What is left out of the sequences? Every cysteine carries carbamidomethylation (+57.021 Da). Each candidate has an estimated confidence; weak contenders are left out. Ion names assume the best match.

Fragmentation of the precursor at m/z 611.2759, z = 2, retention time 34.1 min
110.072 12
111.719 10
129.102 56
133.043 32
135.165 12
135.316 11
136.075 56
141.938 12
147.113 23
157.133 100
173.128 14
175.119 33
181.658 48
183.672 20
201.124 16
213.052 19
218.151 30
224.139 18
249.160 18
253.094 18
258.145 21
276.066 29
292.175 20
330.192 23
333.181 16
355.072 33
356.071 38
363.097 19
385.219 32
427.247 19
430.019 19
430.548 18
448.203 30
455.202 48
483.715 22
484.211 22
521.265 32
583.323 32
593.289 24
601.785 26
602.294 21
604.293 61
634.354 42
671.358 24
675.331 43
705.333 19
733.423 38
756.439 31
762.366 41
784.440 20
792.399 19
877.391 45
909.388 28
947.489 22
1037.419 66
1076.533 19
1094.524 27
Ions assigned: a2 = 157.133, y10 = 1037.419, y6 = 604.293, y1-H2O = 129.102, y9 = 877.391, y7 = 675.331, y8 = 762.366, imm(C(cam)) = 133.043, y2 = 218.151, y4 = 448.203, y1 = 147.113, internal CDS = 363.097, y3 = 333.181, y2-NH3 = 201.124
Best hit: AICDSAGVDDAK
ID confidence: confident
Modifications: only the fixed ones
Formula: C48H80N14O21S
Theoretical neutral mass: 1220.5343 Da
Mass error: +2.4 ppm
Bonds covered: 9 of 11
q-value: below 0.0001
Protein match: ESX-5 secretion system protein EccC5 (eccC5, P9WNA5)
Observed mass: 1220.537 Da
Order taken from the database: A1-I2, G7-V8

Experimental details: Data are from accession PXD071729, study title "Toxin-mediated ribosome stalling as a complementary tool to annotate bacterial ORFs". Sample source (organism): Mycobacterium tuberculosis H37Rv. The study uses induction of the ribosome-stalling toxin VapC4 in Mycobacterium tuberculosis to find newly synthesized proteins and help annotate open reading frames. A vapC4 expression plasmid was induced (or not) with anhydrotetracycline in a parental strain and a vapBC4 deletion strain, and nascent proteins were labelled and enriched. Cleaved with trypsin. The measurements were made on Orbitrap Eclipse.